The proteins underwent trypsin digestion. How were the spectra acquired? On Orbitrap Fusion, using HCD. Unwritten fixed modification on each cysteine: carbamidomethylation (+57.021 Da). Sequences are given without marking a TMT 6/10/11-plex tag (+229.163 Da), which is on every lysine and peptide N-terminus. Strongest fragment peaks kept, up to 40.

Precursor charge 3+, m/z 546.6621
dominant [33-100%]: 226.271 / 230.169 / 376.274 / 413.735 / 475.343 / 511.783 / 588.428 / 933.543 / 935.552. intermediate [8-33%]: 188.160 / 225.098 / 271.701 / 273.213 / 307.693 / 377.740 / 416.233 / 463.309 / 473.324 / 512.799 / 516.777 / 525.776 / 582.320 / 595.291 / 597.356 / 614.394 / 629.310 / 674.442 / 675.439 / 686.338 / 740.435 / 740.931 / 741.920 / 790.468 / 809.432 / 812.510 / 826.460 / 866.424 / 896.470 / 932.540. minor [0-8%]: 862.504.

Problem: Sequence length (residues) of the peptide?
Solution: The peptide has 10 residues.

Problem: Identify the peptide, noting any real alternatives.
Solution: LRDPDSHIVK
Chance of being right: 99%

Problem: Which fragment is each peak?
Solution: cleaved tag at 230.169, y2 at 475.343, y1 at 376.274, b5²⁺ at 413.735, y3 at 588.428, b7²⁺ at 525.776, b3²⁺ at 307.693, b3-NH3 at 597.356, b5 at 826.460, internal SH at 225.098, b5-NH3 at 809.432, b7-H2O²⁺ at 516.777, y5 at 812.510, b8²⁺ at 582.320, y7²⁺ at 512.799, b6-NH3 at 896.470

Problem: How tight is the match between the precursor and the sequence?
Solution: With a calculated m/z of 546.6628, the error comes to -1.3 ppm.

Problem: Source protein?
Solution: KIF-binding protein (KIFBP, Q96EK5), residues 495 to 504.